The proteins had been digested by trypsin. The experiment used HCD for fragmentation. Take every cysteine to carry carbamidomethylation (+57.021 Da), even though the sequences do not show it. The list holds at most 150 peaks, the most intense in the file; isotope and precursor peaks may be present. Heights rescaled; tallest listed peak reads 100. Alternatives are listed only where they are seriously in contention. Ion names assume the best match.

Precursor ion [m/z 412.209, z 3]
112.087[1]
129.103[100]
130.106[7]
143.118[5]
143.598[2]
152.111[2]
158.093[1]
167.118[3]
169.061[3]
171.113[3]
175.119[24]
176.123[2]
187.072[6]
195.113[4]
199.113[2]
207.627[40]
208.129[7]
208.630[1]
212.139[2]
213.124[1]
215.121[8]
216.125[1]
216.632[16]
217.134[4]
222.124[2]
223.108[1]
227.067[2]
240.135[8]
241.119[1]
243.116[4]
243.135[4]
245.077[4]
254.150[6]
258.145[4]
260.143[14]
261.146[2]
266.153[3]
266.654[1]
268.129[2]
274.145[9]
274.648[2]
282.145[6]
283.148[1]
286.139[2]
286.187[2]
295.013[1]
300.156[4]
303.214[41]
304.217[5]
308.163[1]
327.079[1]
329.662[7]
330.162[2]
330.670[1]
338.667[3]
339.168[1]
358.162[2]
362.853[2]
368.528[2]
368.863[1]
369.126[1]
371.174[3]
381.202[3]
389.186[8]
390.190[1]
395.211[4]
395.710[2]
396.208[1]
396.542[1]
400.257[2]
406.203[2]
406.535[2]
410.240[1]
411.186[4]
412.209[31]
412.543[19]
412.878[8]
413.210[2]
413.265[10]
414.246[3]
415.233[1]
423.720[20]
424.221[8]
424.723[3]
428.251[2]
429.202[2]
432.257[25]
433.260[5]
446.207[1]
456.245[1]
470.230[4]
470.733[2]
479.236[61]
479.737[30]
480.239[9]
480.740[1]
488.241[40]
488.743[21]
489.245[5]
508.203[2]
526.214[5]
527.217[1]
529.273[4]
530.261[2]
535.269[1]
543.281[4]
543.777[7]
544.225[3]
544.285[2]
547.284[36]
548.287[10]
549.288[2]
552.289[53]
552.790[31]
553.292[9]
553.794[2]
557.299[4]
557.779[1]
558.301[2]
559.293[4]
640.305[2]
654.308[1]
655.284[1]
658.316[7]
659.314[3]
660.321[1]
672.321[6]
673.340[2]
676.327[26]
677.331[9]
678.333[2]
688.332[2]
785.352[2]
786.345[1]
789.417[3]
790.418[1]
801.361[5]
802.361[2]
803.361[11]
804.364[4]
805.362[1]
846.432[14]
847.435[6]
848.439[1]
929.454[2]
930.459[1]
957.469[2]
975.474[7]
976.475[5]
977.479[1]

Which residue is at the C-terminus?
R = arginine.

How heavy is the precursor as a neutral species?
Result 1233.605 Da; calc: (m/z − 1.00728) × 3.

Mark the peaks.
175.119 = y1, 303.214 = y2, 152.111 = y2²⁺, 432.257 = y3, 216.632 = y3²⁺, 547.284 = y4, 274.145 = y4²⁺, 676.327 = y5, 338.667 = y5²⁺, 789.417 = y6, 395.211 = y6²⁺, 846.432 = y7, 423.720 = y7²⁺, 975.474 = y8, 488.241 = y8²⁺, 552.289 = y9²⁺, 368.528 = y9³⁺, 260.143 = b2, 389.186 = b3, 446.207 = b4, 559.293 = b5, 688.332 = b6, 803.361 = b7, 158.093 = y1-NH3, 286.187 = y2-NH3, 143.598 = y2-NH3²⁺, 414.246 = y3-H2O, 415.233 = y3-NH3, 207.627 = y3-H2O²⁺, 529.273 = y4-H2O, 530.261 = y4-NH3, 658.316 = y5-H2O, 329.662 = y5-H2O²⁺, 957.469 = y8-H2O, 479.236 = y8-H2O²⁺, 543.281 = y9-H2O²⁺, 543.777 = y9-NH3²⁺, 243.116 = b2-NH3, 371.174 = b3-H2O, 785.352 = b7-H2O, 406.203 = p-H2O³⁺, 412.209 = p³⁺, 143.118 = int GL-CO, 169.061 = int EG-H2O, 171.113 = int GL, 187.072 = int EG, 227.067 = int ED-H2O, 240.135 = int KE-H2O, 243.135 = int LE, 245.077 = int ED, 258.145 = int KE, 282.145 = int EGL-H2O, 300.156 = int EGL, 358.162 = int LED, 428.251 = int KEGL, 112.087 = Imm-R-NH3, 176.123 = y1+i, 208.129 = y3-H2O²⁺+i, 208.630 = y3-H2O²⁺+2i, 217.134 = y3²⁺+i, 261.146 = b2+i, 274.648 = y4²⁺+i, 283.148 = int EGL-H2O+i, 304.217 = y2+i, 330.162 = y5-H2O²⁺+i, 339.168 = y5²⁺+i, 368.863 = y9³⁺+i, 390.190 = b3+i, 395.710 = y6²⁺+i, 396.208 = y6²⁺+2i, 406.535 = p-H2O³⁺+i, 412.543 = p³⁺+i, 412.878 = p³⁺+2i, 413.210 = p³⁺+3i, 424.221 = y7²⁺+i, 424.723 = y7²⁺+2i, 433.260 = y3+i, 479.737 = y8-H2O²⁺+i, 480.239 = y8-H2O²⁺+2i, 480.740 = y8-H2O²⁺+3i, 488.743 = y8²⁺+i, 489.245 = y8²⁺+2i, 548.287 = y4+i, 549.288 = y4+2i, 552.790 = y9²⁺+i, 553.292 = y9²⁺+2i, 553.794 = y9²⁺+3i, 659.314 = y5-H2O+i, 660.321 = y5-H2O+2i, 677.331 = y5+i, 678.333 = y5+2i, 790.418 = y6+i, 804.364 = b7+i, 805.362 = b7+2i, 847.435 = y7+i, 848.439 = y7+2i, 976.475 = y8+i, 977.479 = y8+2i

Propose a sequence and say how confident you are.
{"MKEGLEDEKR": "99%"}